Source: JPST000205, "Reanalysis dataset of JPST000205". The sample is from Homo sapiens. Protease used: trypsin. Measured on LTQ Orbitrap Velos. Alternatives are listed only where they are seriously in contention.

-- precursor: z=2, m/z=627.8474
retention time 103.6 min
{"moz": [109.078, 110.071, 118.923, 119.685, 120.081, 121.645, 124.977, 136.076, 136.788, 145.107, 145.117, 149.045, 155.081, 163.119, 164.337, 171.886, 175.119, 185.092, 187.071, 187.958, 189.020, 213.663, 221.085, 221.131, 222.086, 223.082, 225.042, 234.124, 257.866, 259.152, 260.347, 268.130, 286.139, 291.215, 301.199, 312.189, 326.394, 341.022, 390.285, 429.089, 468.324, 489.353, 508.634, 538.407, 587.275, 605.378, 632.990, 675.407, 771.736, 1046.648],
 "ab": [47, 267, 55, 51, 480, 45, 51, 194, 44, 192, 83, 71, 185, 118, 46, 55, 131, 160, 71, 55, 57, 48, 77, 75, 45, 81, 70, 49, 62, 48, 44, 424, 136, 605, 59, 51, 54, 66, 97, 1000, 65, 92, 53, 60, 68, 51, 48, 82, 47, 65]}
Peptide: (ac)-AATFFGEVVK(itraq4)
Certainty: 99%
Alternatives: none in contention
Mods: acetylation on the N-terminus and an iTRAQ 4-plex tag on K10
Elemental formula: C57[13C]3H91N12[15N]O16
Calculated mass: 1253.6778 Da
Intensity explained: 35%
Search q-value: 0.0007
Protein match: Proteasome assembly chaperone 1 (PSMG1, O95456)
Residues: 2-11
Taxon: Homo sapiens
Order not fixed by the main ion series: A1-A2, F4-E7
Peaks accounted for: [(291.215, "y1"), (390.285, "y2"), (489.353, "y3"), (185.092, "b2"), (286.139, "b3"), (268.130, "b3-H2O"), (120.081, "imm(F)"), (145.107, "tag ion")]